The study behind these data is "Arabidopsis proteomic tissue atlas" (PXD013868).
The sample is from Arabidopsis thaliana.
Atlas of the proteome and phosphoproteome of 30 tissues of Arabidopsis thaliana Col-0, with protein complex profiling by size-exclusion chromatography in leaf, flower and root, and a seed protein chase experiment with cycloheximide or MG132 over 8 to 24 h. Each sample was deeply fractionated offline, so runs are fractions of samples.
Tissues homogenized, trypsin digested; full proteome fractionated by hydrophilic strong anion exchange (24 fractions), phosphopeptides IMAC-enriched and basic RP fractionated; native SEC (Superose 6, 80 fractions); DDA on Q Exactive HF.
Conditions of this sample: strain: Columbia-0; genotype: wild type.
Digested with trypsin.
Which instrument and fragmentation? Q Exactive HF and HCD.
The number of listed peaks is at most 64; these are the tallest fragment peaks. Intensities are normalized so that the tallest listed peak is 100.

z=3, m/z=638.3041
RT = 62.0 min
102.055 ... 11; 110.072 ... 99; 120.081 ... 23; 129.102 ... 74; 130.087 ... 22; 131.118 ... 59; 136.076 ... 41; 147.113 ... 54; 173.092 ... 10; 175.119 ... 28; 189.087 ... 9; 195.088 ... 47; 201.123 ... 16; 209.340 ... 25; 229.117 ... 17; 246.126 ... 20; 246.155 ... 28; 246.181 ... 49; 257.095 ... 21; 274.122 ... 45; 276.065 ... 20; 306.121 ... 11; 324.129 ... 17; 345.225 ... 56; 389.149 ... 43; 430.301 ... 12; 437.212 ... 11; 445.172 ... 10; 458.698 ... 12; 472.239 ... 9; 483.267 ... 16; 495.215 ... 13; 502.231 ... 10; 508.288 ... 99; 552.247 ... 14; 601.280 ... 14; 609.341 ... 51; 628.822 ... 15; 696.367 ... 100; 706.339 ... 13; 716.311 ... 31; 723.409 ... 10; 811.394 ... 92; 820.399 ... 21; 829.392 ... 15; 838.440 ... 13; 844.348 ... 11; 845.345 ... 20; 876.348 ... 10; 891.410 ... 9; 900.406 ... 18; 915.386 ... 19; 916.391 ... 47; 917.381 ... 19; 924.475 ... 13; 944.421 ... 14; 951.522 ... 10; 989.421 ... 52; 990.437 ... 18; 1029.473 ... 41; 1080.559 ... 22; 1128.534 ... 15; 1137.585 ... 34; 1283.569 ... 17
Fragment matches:
imm(E)	102.06
imm(Y)	136.08
y1	175.12
int. ST	189.09
int. DL-CO	201.12
int. DL	229.12
a2	246.13
y2	246.16
b2	274.12
int. C(cam)D	276.07
y3	345.23
b3	389.15
int. DLKD	472.24
b8++	495.22
b4	502.23
y4	508.29
y5	609.34
y6	696.37
y12++	706.34
y7	811.39
y14++	820.40
y15-H2O++	891.41
y15++	900.41
y8	924.48
b8	989.42
y11	1283.57
ID: LC(cam)DLKDEDLDSTYVAR
P(correct): 0.99
Modifications: carbamidomethylation on C2
Chemical formula: C80H129N21O31S
Precursor error: +1.1 ppm
Matched intensity: 47%
Backbone bonds with an ion: 13 of 15
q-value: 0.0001
Neutral mass: 1911.890 Da
Probable co-eluting peptide: HGEIDYEAIVK, 2+, precursor 637.32. Ions: y1 147.11, b2 195.09, y2 246.18, b3 324.13, y4 430.30, b4 437.21, b7 844.35, b8 915.39